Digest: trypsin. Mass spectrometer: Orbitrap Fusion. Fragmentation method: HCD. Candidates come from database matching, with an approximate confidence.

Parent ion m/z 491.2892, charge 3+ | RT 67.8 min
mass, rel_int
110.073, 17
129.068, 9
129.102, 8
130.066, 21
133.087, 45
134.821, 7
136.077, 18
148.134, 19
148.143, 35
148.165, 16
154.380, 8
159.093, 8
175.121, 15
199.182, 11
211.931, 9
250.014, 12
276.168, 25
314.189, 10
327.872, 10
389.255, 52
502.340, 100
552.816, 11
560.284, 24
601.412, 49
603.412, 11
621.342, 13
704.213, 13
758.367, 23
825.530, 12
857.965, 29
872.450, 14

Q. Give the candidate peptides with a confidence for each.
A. EKEIEEIVLLTR - high, 99%

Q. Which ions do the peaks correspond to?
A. 502.34 y4, 389.26 y3, 601.41 y5, 276.17 y2, 758.37 b6, 175.12 y1, 825.53 y7-H2O

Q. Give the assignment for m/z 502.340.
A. The signal at m/z 502.340 is annotated y4: the last 4 residues (LLTR), charge 1+.

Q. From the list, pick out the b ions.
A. b6.